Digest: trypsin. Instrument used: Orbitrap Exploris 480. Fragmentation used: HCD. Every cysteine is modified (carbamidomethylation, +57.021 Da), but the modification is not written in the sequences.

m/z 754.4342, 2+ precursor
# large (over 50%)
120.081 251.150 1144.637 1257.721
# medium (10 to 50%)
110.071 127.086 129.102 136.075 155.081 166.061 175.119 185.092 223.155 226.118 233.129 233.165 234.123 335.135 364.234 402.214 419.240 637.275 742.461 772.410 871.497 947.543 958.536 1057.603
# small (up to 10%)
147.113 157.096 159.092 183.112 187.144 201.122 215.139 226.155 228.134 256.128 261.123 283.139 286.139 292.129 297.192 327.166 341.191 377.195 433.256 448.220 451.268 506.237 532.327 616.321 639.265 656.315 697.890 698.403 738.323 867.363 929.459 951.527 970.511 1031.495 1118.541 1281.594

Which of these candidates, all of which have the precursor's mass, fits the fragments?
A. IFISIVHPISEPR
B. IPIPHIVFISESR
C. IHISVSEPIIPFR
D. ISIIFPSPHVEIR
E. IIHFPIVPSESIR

Candidate C: IHISVSEPIIPFR. b and y ions that find a matching peak: 2 for A, 2 for B, 13 for C, 4 for D and 4 for E.

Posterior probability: 99%
Peak labels:
ion	m/z
y1	175.12
y3	419.24
y4	532.33
y6	742.46
y7	871.50
y8	958.54
y9	1057.60
y10	1144.64
y11	1257.72
y12²⁺	697.89
b2	251.15
b3	364.23
b4	451.27
y3-NH3	402.21
b4-H2O	433.26
a2	223.16
int. IS-H2O	183.11
int. IS	201.12
H immonium	110.07
F immonium	120.08
Looks chimeric with: GPAVGIDLGTTYSCVGVFQHGK (3+), giving y1 147.11, b2 155.08, b3 226.12, y3 341.19, y5 616.32, y7 772.41, y10 1118.54